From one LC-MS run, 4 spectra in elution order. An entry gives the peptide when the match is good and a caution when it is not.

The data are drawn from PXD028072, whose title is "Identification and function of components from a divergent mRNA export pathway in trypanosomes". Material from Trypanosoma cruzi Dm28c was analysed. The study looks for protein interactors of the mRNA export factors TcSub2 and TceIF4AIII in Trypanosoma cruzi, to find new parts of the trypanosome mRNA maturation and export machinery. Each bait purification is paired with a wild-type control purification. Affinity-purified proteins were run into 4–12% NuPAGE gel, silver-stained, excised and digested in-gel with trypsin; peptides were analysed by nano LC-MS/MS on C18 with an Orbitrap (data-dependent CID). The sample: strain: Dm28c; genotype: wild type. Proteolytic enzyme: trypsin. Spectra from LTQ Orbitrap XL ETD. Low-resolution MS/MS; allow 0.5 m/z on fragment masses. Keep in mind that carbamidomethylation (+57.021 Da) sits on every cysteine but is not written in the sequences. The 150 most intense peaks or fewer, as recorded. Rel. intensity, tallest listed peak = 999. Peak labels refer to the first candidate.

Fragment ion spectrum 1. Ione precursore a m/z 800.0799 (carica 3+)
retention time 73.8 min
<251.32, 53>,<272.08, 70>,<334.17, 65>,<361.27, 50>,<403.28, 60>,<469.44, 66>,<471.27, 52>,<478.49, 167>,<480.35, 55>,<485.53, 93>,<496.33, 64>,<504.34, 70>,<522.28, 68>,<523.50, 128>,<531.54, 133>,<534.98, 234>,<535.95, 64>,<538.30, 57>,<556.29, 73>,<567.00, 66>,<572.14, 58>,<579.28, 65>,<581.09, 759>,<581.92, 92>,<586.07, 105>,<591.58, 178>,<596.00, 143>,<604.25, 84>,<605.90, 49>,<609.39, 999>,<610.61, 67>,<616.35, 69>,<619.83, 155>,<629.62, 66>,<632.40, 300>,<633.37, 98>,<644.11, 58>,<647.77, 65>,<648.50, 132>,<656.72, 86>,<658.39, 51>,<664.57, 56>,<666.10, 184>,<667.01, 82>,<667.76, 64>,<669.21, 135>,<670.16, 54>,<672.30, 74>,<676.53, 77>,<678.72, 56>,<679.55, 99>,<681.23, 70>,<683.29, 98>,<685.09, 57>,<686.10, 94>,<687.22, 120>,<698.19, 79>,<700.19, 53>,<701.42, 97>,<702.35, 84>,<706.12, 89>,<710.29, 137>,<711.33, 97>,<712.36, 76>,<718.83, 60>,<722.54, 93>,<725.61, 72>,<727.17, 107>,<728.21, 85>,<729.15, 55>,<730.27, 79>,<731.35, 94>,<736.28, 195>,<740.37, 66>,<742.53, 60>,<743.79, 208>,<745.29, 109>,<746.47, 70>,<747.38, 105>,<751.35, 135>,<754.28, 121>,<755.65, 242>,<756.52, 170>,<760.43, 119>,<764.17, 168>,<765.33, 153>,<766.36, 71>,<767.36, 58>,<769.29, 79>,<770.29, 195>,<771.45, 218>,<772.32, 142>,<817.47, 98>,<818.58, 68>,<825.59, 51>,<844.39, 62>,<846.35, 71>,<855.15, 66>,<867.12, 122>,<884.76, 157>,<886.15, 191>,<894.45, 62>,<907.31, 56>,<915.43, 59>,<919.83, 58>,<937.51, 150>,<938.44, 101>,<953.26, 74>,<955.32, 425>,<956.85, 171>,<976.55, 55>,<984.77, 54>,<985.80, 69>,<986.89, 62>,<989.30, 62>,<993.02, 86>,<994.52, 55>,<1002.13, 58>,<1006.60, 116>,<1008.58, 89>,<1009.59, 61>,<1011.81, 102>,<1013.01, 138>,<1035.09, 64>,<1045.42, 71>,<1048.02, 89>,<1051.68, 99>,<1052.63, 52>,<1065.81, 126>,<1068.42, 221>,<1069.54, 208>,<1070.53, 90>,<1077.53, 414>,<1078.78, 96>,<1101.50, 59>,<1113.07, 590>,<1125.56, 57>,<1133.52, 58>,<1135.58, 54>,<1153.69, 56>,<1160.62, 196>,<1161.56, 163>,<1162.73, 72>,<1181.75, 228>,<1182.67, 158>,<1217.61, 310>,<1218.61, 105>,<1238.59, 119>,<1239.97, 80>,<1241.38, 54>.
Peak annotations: y5+ 531.54, y6+ +T 632.40, y7+ +V 731.35, y8+ +D 846.35, y9+ +C 1006.60, y11+ +PG 1160.62, y11++ 581.09, y12+ +G 1217.61, y12++ 609.39, y13++ +L 666.10, y14++ +I 722.54, y20++ 1065.81, b6+ 770.29, b8+ +NA 955.32, b10+ +IL 1181.75, b11+ +G 1238.59, b11++ 619.83, b20++ 1077.53, y18++ or b8-H2O+ 937.51, y6+ isotope 633.37, y11+ isotope 1161.56, b10+ isotope 1182.67, y12+ isotope 1218.61
Proposed peptides:
1) [Acetyl]-LLQQNMNAILGPGCDVTTALAR (prob. 60%)

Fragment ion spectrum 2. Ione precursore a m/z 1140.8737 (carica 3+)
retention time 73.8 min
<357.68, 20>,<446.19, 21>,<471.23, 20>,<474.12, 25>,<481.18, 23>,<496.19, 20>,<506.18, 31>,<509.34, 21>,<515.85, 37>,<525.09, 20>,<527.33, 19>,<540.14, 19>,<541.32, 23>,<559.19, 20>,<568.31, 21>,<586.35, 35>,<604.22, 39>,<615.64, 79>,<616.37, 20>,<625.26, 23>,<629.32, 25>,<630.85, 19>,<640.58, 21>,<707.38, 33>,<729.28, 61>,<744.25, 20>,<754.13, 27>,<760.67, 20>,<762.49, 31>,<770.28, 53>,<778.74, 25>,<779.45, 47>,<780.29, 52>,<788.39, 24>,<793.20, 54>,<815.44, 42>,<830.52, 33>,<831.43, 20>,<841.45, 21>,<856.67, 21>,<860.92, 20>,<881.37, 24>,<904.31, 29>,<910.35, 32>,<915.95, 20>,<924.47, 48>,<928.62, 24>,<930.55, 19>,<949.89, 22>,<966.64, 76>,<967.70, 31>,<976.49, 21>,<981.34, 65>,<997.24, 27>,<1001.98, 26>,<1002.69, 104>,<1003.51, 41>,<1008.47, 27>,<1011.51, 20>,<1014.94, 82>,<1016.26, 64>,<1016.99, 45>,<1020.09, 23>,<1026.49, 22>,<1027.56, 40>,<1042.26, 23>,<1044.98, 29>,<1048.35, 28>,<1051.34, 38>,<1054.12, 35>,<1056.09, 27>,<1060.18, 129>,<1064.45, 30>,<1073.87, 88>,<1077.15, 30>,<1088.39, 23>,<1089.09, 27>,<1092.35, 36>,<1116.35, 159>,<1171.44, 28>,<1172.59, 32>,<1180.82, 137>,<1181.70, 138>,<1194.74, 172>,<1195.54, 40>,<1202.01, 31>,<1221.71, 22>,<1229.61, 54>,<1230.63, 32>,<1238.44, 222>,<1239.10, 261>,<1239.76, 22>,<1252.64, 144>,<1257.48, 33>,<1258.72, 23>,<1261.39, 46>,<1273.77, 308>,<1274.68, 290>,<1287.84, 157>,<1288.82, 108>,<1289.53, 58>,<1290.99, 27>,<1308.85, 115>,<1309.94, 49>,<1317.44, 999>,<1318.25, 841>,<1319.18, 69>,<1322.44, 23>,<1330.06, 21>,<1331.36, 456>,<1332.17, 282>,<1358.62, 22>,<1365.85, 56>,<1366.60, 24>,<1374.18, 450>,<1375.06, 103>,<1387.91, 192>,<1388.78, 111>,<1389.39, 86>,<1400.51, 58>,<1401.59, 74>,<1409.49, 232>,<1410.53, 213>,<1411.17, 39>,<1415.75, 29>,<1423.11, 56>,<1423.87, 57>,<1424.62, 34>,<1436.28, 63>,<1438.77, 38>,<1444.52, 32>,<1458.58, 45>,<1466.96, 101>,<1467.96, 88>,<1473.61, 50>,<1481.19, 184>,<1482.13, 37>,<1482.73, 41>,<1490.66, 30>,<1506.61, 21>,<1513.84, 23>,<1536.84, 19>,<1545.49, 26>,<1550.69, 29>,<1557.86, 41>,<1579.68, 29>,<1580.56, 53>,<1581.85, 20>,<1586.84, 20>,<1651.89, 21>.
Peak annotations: y8+ 830.52, y20++ 1116.35, y21++ +E 1180.82, y22++ +D 1238.44, y23++ +A 1273.77, y24++ +S 1317.44, y25++ +L 1374.18, y26++ +A 1409.49, y27++ +D 1466.96, b6+ 604.22, b8+ +AL 788.39, b23++ 1239.10, y8+ isotope 831.43
Proposed peptides:
1) [Formyl]-TGSSQDALSADEIDALFDVLDRENTGSIPAER (prob. 25%)
2) TGS[Formyl]SQDALSADEIDALFDVLDRENTGSIPAER (prob. 20%)
3) TGSS[Formyl]QDALSADEIDALFDVLDRENTGSIPAER (prob. 20%)
4) T[Formyl]GSSQDALSADEIDALFDVLDRENTGSIPAER (prob. 15%)

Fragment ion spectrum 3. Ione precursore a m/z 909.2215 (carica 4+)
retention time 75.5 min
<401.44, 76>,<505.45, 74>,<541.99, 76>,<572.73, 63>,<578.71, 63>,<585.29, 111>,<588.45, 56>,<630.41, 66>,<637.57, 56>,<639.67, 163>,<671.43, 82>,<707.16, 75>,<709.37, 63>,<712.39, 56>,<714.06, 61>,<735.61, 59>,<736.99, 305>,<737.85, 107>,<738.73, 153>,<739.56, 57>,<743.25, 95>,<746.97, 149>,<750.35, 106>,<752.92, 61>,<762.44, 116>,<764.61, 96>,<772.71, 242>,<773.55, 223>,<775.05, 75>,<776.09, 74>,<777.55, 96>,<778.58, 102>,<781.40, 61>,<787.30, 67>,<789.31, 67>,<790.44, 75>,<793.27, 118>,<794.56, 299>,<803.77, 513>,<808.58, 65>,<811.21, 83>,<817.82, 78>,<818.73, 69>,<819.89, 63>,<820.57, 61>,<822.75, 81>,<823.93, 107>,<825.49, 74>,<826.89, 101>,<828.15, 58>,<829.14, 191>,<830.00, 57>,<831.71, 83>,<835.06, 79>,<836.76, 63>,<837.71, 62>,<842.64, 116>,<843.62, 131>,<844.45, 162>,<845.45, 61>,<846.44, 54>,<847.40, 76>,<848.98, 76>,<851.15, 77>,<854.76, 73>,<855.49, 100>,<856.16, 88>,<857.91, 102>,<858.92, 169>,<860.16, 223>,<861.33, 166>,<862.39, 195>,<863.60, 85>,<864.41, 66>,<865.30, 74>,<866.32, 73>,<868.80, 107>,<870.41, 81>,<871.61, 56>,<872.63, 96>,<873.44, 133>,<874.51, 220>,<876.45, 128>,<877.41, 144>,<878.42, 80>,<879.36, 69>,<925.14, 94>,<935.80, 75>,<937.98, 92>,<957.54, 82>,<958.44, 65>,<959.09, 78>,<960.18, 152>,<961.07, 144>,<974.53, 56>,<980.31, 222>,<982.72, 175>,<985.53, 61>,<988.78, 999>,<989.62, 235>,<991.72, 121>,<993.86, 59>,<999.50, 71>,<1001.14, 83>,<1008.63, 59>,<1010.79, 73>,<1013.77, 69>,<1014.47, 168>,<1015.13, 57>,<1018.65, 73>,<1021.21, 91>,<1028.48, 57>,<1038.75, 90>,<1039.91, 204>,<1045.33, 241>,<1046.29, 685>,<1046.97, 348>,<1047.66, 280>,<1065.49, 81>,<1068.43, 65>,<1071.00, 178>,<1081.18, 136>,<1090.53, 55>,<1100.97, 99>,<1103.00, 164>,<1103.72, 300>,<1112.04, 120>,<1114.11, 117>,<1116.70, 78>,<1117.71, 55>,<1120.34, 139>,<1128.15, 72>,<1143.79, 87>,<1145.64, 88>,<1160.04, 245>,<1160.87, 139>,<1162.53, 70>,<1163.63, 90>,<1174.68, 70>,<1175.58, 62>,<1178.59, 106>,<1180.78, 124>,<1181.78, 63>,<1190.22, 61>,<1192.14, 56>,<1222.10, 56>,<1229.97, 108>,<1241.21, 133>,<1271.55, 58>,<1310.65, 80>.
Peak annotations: y14++ 803.77, y18++ 988.78, y20++ +AL 1081.18, b9+ 974.53, b11+ +TV 1174.68, b14++ +VQA 736.99, b19++ 957.54, y10-NH3+ 1163.63, y22++ or y10+ 1180.78, b11+ isotope 1175.58
Proposed peptides:
1) VGMLVCGPCTVVQAALGEALLN[Deamidated]TPQEHLDQIVAK at M+1 (prob. 35%)
2) VGMLVCGPCTVVQAALGEALLNTPQEHLDQIVAK at M+2 (prob. 15%)
3) VGMLVCGPCTVVQAALGEALLNTPQEHLDQ[Deamidated]IVAK at M+1 (prob. 15%)
4) VGMLVCGPCTVVQAALGEALLNTPQ[Deamidated]EHLDQIVAK at M+1 (prob. 10%)

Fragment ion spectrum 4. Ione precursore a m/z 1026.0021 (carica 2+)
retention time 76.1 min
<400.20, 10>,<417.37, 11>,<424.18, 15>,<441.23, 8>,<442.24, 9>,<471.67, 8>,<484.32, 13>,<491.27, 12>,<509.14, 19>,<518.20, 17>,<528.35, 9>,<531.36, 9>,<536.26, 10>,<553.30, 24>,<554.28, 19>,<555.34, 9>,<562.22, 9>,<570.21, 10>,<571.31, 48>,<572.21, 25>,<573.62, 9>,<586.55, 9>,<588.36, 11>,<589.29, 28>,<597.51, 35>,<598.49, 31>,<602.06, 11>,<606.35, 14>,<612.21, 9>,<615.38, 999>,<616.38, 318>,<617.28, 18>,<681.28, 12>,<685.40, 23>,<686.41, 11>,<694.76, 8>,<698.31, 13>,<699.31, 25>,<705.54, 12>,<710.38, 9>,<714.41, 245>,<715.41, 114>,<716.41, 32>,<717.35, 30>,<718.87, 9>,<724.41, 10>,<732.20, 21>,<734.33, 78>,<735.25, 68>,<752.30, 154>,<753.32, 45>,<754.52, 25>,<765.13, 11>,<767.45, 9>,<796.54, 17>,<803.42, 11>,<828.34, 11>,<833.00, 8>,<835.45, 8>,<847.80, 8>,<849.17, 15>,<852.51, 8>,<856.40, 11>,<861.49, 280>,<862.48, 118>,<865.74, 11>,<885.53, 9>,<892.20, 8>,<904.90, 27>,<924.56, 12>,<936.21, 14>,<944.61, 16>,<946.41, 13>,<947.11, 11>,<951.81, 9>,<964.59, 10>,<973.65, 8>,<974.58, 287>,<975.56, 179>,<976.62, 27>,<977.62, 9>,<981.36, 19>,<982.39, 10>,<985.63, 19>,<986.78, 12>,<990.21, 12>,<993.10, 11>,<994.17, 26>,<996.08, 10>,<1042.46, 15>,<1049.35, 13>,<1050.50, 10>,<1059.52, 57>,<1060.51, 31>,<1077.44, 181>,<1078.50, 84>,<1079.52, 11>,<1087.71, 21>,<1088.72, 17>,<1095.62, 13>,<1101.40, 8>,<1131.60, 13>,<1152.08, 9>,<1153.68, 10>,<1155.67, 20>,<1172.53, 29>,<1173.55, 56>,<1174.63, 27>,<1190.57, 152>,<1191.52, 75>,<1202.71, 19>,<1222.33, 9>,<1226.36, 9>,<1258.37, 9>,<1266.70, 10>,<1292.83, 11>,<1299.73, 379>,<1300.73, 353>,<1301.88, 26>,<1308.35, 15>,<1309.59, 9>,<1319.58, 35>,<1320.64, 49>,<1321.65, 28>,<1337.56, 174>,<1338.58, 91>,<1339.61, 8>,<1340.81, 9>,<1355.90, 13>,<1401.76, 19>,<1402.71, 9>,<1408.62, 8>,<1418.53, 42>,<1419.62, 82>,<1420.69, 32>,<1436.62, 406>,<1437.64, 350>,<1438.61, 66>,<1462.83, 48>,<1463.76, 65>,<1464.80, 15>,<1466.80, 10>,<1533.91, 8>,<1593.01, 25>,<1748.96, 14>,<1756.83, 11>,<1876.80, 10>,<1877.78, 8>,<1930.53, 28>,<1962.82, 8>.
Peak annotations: y5+ 615.38, y6+ +V 714.41, y7+ +F 861.49, y8+ +L 974.58, y9+ +I 1087.71, y11+ +PD 1299.73, y12+ +Y 1462.83, b5+ 589.29, b6+ +Y 752.30, b9+ +PDI 1077.44, b10+ +L 1190.57, b11+ +F 1337.56, b12+ +V 1436.62, b5-H2O+ 571.31, b6-H2O+ 734.33, b9-H2O+ 1059.52, b10-H2O+ 1172.53, b10-NH3+ 1173.55, b11-H2O+ 1319.58, b11-NH3+ 1320.64, b12-H2O+ 1418.53, b12-NH3+ 1419.62, y5+ isotope 616.38, y6+ isotope 715.41, b6+ isotope 753.32, y7+ isotope 862.48, y8+ isotope 975.56, b9+ isotope 1078.50, y9+ isotope 1088.72, b10-NH3+ isotope 1174.63, b10+ isotope 1191.52, y11+ isotope 1300.73, b11-NH3+ isotope 1321.65, b11+ isotope 1338.58, b12-NH3+ isotope 1420.69, b12+ isotope 1437.64
Proposed peptides:
1) [Acetyl]-SNSEEYPDILFVPTLER (prob. 60%)